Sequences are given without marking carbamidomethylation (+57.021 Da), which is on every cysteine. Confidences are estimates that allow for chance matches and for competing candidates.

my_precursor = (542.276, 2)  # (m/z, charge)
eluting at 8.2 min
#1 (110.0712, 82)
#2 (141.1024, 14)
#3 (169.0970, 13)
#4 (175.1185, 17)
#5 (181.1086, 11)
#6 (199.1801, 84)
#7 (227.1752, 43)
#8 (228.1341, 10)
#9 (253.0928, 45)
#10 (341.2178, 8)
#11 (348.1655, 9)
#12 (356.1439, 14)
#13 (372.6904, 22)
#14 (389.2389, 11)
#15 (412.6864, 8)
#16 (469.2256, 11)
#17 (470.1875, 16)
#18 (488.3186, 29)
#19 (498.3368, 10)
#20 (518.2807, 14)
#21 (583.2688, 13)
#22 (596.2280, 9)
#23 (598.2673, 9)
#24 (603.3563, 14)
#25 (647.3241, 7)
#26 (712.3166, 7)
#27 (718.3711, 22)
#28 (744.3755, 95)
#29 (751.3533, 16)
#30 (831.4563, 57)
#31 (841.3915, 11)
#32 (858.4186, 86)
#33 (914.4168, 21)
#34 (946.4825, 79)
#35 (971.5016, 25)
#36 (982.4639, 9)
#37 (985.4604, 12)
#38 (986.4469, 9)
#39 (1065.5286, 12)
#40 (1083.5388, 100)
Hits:
- HDLDDLSLR: 99%
Formula: C45H74N14O17
Bonds covered: 5 of 8
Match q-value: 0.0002
Fragment annotation: 110.0712 = immonium H | 175.1185 = y1 | 253.0928 = b2 | 348.1655 = b3-H2O | 488.3186 = y4 | 596.2280 = b5 | 718.3711 = y6 | 831.4563 = y7 | 946.4825 = y8 | 1083.5388 = precursor

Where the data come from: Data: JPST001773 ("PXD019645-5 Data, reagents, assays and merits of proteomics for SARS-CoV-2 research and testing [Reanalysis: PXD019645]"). Deep-scale proteomes of cell line models used in SARS-CoV-2 research (Calu-3, Caco-2, ACE2-transfected A549, Vero E6) and proteome changes upon viral infection of Vero E6 cells, reanalysed here. The proteins had been digested by trypsin. MS instrument: Orbitrap Fusion Lumos.